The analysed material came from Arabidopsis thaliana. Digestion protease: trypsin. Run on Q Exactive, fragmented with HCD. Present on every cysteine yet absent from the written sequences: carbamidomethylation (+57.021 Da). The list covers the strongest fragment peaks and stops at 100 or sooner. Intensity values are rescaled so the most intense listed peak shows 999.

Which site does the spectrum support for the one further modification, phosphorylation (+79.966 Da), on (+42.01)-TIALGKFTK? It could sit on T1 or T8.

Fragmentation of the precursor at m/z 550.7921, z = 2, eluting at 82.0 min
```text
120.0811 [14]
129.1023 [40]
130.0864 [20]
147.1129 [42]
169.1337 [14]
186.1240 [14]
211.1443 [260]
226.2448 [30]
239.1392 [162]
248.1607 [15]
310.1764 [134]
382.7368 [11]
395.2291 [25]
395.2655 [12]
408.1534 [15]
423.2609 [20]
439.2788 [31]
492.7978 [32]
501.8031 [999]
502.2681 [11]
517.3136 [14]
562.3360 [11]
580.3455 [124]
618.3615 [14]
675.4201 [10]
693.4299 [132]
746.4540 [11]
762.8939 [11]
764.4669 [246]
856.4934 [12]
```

T1 carries the modification: (+42.01)-T(+79.97)IALGKFTK. Ion(s) y5 at 580.3455, y6 at 693.4299 and y7 at 764.4669: match for T1, no match for T8.

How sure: 99%
Fragment annotation: 120.08 immonium F | 129.10 y1-H2O | 130.09 y1-NH3 | 147.11 y1 | 186.12 internal GK | 239.14 b2-H3PO4 | 248.16 y2 | 310.18 b3-H3PO4 | 382.74 y7++ | 395.23 y3 | 408.15 b3 | 423.26 b4-H3PO4 | 439.28 y8++ | 501.80 precursor-H3PO4++ | 562.34 y5-H2O | 580.35 y5 | 675.42 y6-H2O | 693.43 y6 | 746.45 y7-H2O | 764.47 y7 | 856.49 b8-H3PO4